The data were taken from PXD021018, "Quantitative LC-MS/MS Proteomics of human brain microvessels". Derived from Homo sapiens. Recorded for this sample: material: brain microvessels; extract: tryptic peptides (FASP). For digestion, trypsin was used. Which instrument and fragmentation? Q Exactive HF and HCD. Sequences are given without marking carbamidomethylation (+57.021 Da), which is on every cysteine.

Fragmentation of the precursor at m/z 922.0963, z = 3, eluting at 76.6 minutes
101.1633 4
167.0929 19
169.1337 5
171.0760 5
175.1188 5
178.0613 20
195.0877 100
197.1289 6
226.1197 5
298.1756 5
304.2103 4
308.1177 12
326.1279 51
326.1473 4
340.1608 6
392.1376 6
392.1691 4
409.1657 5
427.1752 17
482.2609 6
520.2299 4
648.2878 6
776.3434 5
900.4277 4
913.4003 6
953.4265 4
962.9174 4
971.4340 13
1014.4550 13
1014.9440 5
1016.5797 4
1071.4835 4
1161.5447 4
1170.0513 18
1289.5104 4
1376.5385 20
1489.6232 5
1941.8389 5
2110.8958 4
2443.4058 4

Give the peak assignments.
y1 +R 175.1188; y3 +GC 392.1691; y4 +Q 520.2299; y5 +Q 648.2878; y6 +Q 776.3434; y7 +H 913.4003; y8 +T 1014.4550; y10 +CD 1289.5104; y11 +S 1376.5385; y12 +L 1489.6232; y16 1941.8389; y16²⁺ 971.4340; y17²⁺ +S 1014.9440; y18²⁺ +L 1071.4835; b2 +GH 195.0877; b3 +M 326.1279; b4 +T 427.1752; y16-NH3²⁺ 962.9174; b3-H2O 308.1177; b4-H2O 409.1657; a2 167.0929; PV-CO internal 169.1337; PV internal 197.1289; PQ internal 226.1197; TPV internal 298.1756; PQN internal 340.1608

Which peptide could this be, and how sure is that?
GHMTPVLSPQNLLSCDTHQQQGCR
How sure: firm

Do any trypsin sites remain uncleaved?
No, none.

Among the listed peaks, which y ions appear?
y1, y3, y4, y5, y6, y7, y8, y10, y11, y12, y16, y17 and y18.

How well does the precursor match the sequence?
m/z calculated: 922.0953. Resulting error: +1.1 ppm.

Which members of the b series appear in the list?
b2, b3 and b4.